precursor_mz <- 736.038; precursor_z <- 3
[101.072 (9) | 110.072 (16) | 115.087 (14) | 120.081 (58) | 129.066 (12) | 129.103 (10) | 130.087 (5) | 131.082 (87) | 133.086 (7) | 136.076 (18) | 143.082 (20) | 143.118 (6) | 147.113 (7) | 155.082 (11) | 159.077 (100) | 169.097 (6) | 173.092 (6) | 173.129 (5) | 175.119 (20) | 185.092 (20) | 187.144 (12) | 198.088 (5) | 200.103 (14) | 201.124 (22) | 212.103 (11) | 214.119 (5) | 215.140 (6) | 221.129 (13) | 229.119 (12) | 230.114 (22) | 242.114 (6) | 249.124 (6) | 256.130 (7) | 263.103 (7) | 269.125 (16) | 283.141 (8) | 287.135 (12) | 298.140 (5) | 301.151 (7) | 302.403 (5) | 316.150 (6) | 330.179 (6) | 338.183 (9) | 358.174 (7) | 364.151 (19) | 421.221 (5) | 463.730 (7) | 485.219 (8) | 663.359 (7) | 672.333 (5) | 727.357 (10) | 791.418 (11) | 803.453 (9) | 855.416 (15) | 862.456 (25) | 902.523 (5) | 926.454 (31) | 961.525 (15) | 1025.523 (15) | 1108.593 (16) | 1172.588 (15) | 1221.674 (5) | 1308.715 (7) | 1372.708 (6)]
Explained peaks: 175.119 y1 | 338.183 y2 | 485.219 y3 | 727.357 y4 | 855.416 y5 | 926.454 y6 | 463.730 y6²⁺ | 1025.523 y7 | 1172.588 y8 | 1372.708 y10 | 159.077 b2 | 230.114 b3 | 287.135 b4 | 358.174 b5 | 421.221 y3-CH4SO | 663.359 y4-CH4SO | 791.418 y5-CH4SO | 862.456 y6-CH4SO | 961.525 y7-CH4SO | 1108.593 y8-CH4SO | 1221.674 y9-CH4SO | 1308.715 y10-CH4SO | 212.103 b3-H2O | 269.125 b4-H2O | 131.082 a2 | 330.179 a5 | 115.087 internal AA-CO | 129.066 internal AG | 143.082 internal AA | 155.082 internal AT-H2O | 173.092 internal AT | 173.129 internal LS-CO | 200.103 internal AQ | 201.124 internal LS | 221.129 internal TF-CO | 229.119 internal DL | 249.124 internal TF | 263.103 internal FD | 298.140 internal DLS-H2O | 301.151 internal AGAT | 316.150 internal DLS | 364.151 internal TFD | 101.072 Q immonium | 120.081 F immonium | 136.076 Y immonium
Call: SAAGATFDLSLFVAQK(+114.04)M(+15.99)YR
Estimated probability: 0.99
Modifications: a diglycine remnant of ubiquitin on K16 and oxidation on M17; Intensity explained: 83%; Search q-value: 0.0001; Protein's organism: Homo sapiens; Precursor neutral mass: 2205.092 Da

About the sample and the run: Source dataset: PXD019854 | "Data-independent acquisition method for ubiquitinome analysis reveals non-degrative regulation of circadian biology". Species sampled: Homo sapiens. Recorded for this sample: strain: U2OS; material: cells; treatment: MG132 (proteasome inhibitor); dose: 10 µM; time: 4 h; medium: DMEM with 10% fetal bovine serum; extract: diGly (K-ε-GG) antibody enrichment; fraction: pool P2. Protease: trypsin. Spectra from Q Exactive, fragmentation method HCD.